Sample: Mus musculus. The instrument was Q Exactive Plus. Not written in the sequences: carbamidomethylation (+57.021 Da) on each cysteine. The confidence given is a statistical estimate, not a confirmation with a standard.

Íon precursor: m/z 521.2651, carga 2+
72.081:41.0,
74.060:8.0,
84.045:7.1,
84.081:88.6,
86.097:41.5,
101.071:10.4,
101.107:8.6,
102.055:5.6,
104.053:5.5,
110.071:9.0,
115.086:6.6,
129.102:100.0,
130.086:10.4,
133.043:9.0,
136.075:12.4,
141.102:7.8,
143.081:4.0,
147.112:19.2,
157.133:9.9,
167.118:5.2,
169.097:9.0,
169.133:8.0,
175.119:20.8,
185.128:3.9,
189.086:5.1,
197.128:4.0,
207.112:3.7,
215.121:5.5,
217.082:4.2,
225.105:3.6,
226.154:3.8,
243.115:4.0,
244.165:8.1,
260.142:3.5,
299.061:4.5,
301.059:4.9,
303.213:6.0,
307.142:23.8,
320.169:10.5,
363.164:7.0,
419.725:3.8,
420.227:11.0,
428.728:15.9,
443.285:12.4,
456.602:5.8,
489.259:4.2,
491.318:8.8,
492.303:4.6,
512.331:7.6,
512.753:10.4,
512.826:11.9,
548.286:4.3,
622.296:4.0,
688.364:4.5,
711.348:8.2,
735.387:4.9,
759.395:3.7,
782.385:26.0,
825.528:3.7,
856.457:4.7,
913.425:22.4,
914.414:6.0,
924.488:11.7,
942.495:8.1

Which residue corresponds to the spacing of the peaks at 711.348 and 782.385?
Observed 71.037, residue mass 71.037, matched to alanine (A).

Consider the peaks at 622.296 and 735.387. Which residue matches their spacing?
The observed gap, 113.091, agrees with the residue mass of leucine or isoleucine (L/I), 113.084.

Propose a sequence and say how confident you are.
KMAYQICK - 99%

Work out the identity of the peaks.
y1: 147.11
y2: 307.14
y3: 420.23
y4: 548.29
y5: 711.35
y6: 782.39
y7: 913.43
b2: 260.14
b5: 622.30
b6: 735.39
y1-H2O: 129.10
y1-NH3: 130.09
b2-NH3: 243.12
a1: 101.11
precursor-NH3²⁺: 512.75
internal AYQ: 363.16
Q-NH3 immonium: 84.05
K-NH3 immonium: 84.08
L/I immonium: 86.10
Q immonium: 101.07
M immonium: 104.05
C(cam) immonium: 133.04
Y immonium: 136.08
y7 13C: 914.41